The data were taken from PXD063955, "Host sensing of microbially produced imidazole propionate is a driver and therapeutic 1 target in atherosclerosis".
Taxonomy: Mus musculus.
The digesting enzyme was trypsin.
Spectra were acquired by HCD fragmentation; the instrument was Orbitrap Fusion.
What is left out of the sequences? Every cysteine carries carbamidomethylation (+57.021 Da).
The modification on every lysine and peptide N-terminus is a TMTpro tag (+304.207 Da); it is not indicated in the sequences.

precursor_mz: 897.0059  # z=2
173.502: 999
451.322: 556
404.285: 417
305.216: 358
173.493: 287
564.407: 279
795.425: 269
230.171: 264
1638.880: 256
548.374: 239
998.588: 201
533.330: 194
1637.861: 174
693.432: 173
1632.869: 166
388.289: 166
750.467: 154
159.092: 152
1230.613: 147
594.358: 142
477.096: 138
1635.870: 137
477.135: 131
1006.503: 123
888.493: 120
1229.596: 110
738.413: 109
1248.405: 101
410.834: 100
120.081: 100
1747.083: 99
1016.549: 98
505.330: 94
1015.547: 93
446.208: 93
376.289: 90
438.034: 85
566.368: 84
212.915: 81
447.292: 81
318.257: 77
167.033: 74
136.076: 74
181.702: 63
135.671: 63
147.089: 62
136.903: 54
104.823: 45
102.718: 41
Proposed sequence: VEFDTFGELK
Reliability: 99%
PTMs: only the fixed ones
Theoretical neutral mass: 1791.9904 Da
Explained intensity: 36%
Bond coverage: 6 of 9
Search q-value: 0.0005
Precursor neutral mass: 1791.997 Da
Order not shown by the fragments: F3-D4, T5-F6, G7-E8
Explained peaks:
  451.32 y1+
  564.41 y2+
  750.47 y4+
  998.59 y6+
  404.29 b1+
  533.33 b2+
  795.43 b4+
  1229.60 b8+
  376.29 a1+
  505.33 a2+
  888.49 precursor-NH3++
  120.08 F immonium
  305.22 cleaved tag